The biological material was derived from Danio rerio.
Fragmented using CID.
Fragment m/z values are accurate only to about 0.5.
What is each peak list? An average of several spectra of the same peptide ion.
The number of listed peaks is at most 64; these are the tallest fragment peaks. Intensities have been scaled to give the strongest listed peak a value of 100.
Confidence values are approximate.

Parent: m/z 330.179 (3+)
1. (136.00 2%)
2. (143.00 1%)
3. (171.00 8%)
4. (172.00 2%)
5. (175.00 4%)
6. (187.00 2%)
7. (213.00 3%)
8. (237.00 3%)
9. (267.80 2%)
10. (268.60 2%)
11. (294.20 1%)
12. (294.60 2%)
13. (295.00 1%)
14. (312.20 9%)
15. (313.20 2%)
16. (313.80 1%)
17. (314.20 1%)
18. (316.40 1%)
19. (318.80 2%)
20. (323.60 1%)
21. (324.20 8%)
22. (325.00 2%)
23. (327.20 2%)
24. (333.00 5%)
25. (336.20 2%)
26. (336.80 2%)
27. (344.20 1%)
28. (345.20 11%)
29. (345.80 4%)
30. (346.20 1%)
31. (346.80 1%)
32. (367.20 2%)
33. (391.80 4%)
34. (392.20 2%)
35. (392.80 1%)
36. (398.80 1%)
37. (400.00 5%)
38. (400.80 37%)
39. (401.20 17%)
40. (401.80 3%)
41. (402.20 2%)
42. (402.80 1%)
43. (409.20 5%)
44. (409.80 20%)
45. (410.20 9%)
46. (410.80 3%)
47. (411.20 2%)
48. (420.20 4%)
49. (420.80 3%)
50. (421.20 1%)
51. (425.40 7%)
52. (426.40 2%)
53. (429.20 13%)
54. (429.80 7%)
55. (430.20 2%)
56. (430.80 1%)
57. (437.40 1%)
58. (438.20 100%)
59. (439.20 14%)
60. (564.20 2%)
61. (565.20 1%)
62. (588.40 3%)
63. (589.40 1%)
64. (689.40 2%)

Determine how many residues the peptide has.
Residues: 8.

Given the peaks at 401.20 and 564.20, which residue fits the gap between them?
Taking the difference yields 163.00, in agreement with tyrosine (Y), residue mass 163.06.

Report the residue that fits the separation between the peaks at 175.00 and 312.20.
A residue mass of 137.06, that of histidine (H), matches the observed gap of 137.20.

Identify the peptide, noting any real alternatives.
LGETYLHR (high, 99%)

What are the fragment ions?
136.00 is imm Y, 171.00 is b_2, 175.00 is y_1, 312.20 is y_2, 345.20 is y_5++, 400.80 is y_6-H2O++, 401.20 is b_4, 409.80 is y_6++, 425.40 is y_3, 426.40 is y_3 isotope, 429.20 is y_7-H2O++, 438.20 is y_7++, 564.20 is b_5, 588.40 is y_4, 589.40 is y_4 isotope, 689.40 is y_5

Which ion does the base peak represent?
m/z 438.20, ion y_7++, the last 7 residues (GETYLHR), charge 2+.

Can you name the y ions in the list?
y1, y2, y3, y4, y5, y6 and y7.

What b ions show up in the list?
b2, b4 and b5.